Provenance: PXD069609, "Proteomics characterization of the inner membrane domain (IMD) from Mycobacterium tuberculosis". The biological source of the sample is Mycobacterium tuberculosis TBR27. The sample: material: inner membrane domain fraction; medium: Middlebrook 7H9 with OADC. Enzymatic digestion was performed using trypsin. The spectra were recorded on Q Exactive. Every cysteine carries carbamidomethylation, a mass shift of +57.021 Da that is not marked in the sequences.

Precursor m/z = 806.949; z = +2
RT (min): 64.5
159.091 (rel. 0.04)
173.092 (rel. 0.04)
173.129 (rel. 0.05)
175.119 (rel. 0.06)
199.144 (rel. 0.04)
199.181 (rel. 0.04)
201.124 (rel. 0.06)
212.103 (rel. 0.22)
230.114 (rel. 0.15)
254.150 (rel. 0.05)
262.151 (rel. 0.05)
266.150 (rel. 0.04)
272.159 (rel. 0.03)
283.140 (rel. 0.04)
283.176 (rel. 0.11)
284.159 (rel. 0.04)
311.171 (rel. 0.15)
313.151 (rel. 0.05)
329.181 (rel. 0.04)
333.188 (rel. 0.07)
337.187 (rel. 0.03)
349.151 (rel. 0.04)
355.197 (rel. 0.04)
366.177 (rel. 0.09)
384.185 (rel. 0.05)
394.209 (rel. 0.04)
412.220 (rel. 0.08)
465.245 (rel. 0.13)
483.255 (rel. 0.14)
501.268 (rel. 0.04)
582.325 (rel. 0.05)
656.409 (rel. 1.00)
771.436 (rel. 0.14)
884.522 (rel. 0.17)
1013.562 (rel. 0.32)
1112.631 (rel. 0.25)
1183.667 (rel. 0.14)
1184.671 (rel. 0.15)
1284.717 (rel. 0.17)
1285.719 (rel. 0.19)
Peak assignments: [(175.12, "y1+ +R"), (262.15, "y2+ +S"), (333.19, "y3+ +A"), (656.41, "y6+ +PLL"), (771.44, "y7+ +D"), (884.52, "y8+ +I"), (1013.56, "y9+ +E"), (1112.63, "y10+ +V"), (1183.67, "y11+ +A"), (1284.72, "y12+ +T"), (230.11, "b3+ +GAT"), (329.18, "b4+ +V"), (501.27, "b6+ +TA"), (212.10, "b3-H2O+"), (311.17, "b4-H2O+"), (412.22, "b5-H2O+"), (483.26, "b6-H2O+"), (582.33, "b7-H2O+"), (173.09, "internal AT"), (173.13, "internal TV-CO"), (201.12, "internal TV"), (254.15, "internal ATV-H2O"), (272.16, "internal ATV"), (1184.67, "y11+ 13C"), (1285.72, "y12+ 13C")]
Likeliest peptide: GATVTAVEIDPLLASR
Est. probability: 0.99
Calculated mass: 1611.8832 Da
Explained intensity: 82%
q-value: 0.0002
Order not shown by the fragments: G1-T3, P11-L13